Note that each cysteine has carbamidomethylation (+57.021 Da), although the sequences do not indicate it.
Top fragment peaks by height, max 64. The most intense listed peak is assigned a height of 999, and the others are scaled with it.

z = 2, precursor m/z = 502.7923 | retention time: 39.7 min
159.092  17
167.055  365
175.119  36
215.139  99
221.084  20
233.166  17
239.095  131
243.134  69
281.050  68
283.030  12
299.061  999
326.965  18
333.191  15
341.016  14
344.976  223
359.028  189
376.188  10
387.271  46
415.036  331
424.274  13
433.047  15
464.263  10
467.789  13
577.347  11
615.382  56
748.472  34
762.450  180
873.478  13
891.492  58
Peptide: LEFDLVIR (99%)
Chemical formula: C47H77N11O13; Calculated monoisotopic mass: 1003.5702 Da; Explained intensity: 18%; Backbone bonds with an ion: 5 of 7; Order taken from the database: D4-L5, V6-I7
Interpreted peaks:
m/z 175.119: y1
m/z 215.139: a2
m/z 243.134: b2
m/z 387.271: y3
m/z 615.382: y5
m/z 762.450: y6
m/z 873.478: y7-H2O
m/z 891.492: y7

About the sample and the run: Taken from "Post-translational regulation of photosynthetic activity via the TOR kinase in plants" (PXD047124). Source organism: Nicotiana benthamiana. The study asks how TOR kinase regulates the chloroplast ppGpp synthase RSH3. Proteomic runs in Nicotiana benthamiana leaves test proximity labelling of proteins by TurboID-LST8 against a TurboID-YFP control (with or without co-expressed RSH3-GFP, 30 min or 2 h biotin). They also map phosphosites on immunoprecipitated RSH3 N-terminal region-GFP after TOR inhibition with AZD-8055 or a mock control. enzyme=trypsin. The spectra come from Q Exactive, and fragmentation was by HCD.